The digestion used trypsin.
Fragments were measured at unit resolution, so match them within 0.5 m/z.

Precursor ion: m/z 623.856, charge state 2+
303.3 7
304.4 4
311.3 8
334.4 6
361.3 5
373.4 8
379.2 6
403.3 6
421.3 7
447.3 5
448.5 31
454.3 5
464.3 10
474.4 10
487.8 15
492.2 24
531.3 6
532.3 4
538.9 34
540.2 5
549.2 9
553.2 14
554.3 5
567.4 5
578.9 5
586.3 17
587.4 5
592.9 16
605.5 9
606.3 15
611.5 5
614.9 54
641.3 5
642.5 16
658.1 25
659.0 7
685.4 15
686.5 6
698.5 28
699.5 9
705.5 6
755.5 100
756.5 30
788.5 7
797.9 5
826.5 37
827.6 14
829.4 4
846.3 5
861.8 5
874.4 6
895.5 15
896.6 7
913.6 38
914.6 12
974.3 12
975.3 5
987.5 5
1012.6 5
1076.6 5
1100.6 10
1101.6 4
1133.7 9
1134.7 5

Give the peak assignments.
y3 at 373.4 | y6 at 698.5 | y7 at 755.5 | y8 at 826.5 | y9 at 913.6 | y10 at 1076.6 | y10++ at 538.9 | y11 at 1133.7 | y11++ at 567.4 | b4 at 421.3 | b5 at 492.2 | b6 at 549.2 | b9 at 874.4 | b10 at 987.5 | b11 at 1100.6 | y4-H2O at 454.3 | y9-H2O at 895.5 | y9-H2O++ at 448.5 | b4-H2O at 403.3 | b5-H2O at 474.4 | b6-H2O at 531.3 | a5 at 464.3 | p-H2O++ at 614.9 | y6 iso1 at 699.5 | y7 iso1 at 756.5 | y8 iso1 at 827.6 | y9 iso1 at 914.6 | b11 iso1 at 1101.6 | y11 iso1 at 1134.7

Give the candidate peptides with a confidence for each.
IGYSAGPEVIIK
Certainty: 99%
Other candidates: none close